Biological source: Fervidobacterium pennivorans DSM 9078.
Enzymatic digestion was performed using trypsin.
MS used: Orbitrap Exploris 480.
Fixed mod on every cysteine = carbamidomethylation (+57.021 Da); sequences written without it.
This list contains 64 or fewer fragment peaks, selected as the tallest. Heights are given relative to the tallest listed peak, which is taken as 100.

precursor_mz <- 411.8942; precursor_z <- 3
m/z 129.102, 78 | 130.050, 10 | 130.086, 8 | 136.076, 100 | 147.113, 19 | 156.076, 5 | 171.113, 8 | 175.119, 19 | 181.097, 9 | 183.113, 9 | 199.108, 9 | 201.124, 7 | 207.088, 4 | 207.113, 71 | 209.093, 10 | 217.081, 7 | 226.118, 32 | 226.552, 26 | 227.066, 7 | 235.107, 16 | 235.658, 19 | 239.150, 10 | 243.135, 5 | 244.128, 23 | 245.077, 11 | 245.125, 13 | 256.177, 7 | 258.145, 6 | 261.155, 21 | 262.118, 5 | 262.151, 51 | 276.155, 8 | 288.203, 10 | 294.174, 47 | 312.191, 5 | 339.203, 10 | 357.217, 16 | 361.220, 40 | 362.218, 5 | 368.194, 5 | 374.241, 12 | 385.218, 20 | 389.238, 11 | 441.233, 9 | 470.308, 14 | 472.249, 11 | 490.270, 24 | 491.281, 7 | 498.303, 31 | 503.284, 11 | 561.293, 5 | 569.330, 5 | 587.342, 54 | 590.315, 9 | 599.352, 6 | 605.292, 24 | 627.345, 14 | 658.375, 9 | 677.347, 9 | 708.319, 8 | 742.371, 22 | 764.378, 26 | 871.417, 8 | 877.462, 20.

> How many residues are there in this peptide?
A total of 11 residues.

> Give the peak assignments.
y(1)-H2O (129.102) | y(1)-NH3 (130.086) | y(1) (147.113) | a(2) (201.124) | y(2)-NH3 (244.128) | y(2) (261.155) | b(3)-H2O (339.203) | b(3) (357.217) | y(3) (374.241) | y(4) (503.284) | y(5) (590.315) | y(6) (677.347) | y(7) (764.378) | y(8) (877.462)

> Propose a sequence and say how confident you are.
IDKLSSSELNK
Estimated probability: 99%
Likely co-fragmented peptide: VRELEDEVSR, 3+, precursor 411.21. Ions: y(1) (175.119) | b(2) (256.177) | y(2) (262.151) | y(3) (361.220) | b(3) (385.218) | b(4) (498.303) | y(5) (605.292) | b(5) (627.345) | b(6) (742.371) | b(7) (871.417)